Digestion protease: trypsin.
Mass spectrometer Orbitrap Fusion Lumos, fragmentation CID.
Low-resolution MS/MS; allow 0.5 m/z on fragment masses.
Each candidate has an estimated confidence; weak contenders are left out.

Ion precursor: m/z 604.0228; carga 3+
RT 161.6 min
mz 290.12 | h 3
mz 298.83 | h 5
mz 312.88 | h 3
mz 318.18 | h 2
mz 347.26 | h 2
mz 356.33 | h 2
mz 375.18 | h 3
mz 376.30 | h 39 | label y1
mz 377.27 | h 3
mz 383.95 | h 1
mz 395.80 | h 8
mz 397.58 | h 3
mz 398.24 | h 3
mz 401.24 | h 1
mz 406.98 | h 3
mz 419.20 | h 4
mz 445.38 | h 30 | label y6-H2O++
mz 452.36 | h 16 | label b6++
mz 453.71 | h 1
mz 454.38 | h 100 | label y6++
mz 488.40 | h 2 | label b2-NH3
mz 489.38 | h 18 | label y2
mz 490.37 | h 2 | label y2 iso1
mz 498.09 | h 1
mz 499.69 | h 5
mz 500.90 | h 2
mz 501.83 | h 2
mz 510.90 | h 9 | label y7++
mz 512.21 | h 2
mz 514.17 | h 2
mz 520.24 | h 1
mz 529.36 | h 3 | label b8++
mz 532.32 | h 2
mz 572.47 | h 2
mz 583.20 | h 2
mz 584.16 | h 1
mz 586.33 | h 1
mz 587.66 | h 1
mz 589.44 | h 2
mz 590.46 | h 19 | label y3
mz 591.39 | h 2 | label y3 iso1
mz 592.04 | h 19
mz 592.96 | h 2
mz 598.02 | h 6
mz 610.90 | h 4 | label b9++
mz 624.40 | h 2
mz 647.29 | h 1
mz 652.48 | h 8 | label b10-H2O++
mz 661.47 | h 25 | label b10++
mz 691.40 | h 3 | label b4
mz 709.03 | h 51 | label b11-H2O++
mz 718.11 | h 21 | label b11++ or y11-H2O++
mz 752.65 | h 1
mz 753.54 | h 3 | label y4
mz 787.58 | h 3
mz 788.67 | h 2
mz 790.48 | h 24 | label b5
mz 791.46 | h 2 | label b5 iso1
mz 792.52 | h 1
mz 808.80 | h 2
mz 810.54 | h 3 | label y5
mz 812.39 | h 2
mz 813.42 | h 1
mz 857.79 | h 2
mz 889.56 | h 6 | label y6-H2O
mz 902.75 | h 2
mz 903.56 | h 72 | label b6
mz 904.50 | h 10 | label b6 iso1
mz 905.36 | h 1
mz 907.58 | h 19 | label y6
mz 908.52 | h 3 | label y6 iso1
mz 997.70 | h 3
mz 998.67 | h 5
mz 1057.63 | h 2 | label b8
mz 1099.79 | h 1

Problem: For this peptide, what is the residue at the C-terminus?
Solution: K = lysine.

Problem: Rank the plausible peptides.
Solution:
1. [TMT6plex]-QFDAVLPGYTLK[TMT6plex] - very strong

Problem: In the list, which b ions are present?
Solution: b4, b5, b6, b8, b9 and b10.

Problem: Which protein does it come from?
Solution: Histone-lysine N-methyltransferase 2D (KMT2D, O14686), residues 4859 to 4870.

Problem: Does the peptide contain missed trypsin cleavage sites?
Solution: Zero missed sites.

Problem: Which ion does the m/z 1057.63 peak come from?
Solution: At m/z 1057.63: b8, corresponding to the first 8 residues (QFDAVLPG), charge 1+.